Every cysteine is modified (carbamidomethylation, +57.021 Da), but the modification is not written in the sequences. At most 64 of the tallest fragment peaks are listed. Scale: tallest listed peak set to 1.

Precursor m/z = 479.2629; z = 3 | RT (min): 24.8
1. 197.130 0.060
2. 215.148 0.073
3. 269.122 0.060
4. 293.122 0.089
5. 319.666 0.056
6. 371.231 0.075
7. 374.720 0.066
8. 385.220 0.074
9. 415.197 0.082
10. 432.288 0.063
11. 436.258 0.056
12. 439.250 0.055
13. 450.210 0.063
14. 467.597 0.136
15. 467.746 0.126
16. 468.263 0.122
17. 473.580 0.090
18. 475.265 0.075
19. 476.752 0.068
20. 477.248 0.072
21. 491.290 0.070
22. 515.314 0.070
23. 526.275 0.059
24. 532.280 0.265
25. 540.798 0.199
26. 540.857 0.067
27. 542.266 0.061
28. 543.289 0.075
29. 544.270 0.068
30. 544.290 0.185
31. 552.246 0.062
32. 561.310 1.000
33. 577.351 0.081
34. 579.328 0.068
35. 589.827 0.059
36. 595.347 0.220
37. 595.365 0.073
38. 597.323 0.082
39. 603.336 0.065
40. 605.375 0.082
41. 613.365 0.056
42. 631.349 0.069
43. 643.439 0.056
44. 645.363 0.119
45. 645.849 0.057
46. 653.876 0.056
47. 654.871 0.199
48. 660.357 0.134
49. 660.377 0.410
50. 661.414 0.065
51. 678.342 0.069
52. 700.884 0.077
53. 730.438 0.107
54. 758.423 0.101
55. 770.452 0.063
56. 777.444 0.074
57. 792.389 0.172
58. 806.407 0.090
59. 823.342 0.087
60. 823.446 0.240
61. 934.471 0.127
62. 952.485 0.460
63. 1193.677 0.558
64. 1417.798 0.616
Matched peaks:
* 561.310 = y4
* 660.377 = y5 +V
* 823.446 = y6 +Y
* 952.485 = y7 +E
* 476.752 = y7++
* 540.798 = y8++ +K
* 1193.677 = y9 +L
* 653.876 = y10++ +L
* 436.258 = y10+++
* 613.365 = b5
* 543.289 = y4-H2O
* 544.270 = y4-NH3
* 806.407 = y6-NH3
* 934.471 = y7-H2O
* 467.746 = y7-H2O++
* 532.280 = y8-NH3++
* 645.363 = y10-NH3++
* 595.347 = b5-H2O
* 758.423 = b6-H2O
* 371.231 = int(LKE)
* 415.197 = int(ERE)
Proposed peptide: ELLKEYVEREK 0.99
PTMs: none; Calculated monoisotopic mass: 1434.7718 Da; Precursor mass error: -3.5 ppm; Backbone bonds with an ion: 7 of 10; From protein: Protein THYLAKOID FORMATION 1, chloroplastic (THF1, Q9SKT0); Residues: 255-265; Species: Arabidopsis thaliana; Neutral mass: 1434.767 Da

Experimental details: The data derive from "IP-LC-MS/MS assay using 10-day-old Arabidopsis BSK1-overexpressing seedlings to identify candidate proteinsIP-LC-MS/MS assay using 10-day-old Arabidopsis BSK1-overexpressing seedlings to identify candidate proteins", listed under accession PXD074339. The sample derives from Arabidopsis thaliana. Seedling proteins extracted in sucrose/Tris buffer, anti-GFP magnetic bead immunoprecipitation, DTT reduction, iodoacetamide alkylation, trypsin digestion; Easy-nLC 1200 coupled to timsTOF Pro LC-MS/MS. Sample details: material: seedlings; time: 10 days; extract: anti-GFP immunoprecipitation. Digestion of the proteins employed trypsin. The instrument was timsTOF Pro, and the fragmentation method was CID.